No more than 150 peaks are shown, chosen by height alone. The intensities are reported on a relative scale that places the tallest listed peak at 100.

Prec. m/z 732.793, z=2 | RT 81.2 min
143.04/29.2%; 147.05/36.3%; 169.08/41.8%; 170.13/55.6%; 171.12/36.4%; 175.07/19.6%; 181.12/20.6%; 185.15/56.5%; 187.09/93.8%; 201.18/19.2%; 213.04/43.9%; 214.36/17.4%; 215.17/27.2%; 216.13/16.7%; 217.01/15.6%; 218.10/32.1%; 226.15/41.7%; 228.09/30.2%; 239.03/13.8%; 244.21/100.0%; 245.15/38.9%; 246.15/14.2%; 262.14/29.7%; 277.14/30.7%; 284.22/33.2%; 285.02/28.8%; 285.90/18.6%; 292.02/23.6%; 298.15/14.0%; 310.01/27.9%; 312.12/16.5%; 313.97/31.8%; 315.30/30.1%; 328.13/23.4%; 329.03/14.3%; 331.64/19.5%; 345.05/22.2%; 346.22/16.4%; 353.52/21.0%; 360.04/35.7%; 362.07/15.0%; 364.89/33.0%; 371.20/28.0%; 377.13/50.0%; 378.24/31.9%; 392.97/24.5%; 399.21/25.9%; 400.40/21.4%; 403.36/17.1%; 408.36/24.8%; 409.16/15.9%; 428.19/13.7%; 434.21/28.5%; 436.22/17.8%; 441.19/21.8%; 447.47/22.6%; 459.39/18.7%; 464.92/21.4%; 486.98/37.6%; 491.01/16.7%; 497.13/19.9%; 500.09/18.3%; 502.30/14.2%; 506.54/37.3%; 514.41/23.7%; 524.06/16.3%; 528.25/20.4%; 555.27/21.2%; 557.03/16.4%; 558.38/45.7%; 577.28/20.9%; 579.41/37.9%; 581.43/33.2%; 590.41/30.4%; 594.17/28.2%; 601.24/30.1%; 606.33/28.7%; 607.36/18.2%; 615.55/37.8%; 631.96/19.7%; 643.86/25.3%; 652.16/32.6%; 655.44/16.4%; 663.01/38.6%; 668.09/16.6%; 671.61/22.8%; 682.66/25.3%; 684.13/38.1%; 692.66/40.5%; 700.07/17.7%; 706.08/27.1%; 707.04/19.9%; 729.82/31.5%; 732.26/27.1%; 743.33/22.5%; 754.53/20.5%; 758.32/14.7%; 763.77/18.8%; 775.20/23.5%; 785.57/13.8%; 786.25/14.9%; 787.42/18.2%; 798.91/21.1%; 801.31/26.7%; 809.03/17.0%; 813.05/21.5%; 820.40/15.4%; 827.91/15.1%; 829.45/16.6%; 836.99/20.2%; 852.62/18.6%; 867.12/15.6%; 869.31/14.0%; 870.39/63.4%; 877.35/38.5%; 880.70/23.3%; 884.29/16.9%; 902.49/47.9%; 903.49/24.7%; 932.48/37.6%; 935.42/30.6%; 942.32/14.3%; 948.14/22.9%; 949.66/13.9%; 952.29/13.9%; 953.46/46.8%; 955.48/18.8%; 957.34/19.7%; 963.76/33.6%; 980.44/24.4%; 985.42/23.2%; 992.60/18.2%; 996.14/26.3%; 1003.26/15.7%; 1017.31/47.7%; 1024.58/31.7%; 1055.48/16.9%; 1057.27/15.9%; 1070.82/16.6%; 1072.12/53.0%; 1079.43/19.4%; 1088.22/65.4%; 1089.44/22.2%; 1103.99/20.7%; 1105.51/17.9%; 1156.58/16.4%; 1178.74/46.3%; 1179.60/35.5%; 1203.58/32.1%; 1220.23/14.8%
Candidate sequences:
1. NM[+15.9949]MAMWQDMYK, 65%
2. NMMAM[+15.9949]WQDMYK, 25%
Species: Filifactor alocis
Fragment ions (best match): 870.39 -> y6, 1072.12 -> y8, 684.13 -> y5, 147.05 -> y1, 364.89 -> a3, 1203.58 -> y9, 262.14 -> b2, 310.01 -> y2, 392.97 -> b3, 292.02 -> y2-H2O, 441.19 -> y3

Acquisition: Biological source: Filifactor alocis. Peptides were produced with trypsin as the protease. Instrument: Orbitrap Fusion, HCD. The fragment scans are low resolution (about ±0.5 m/z).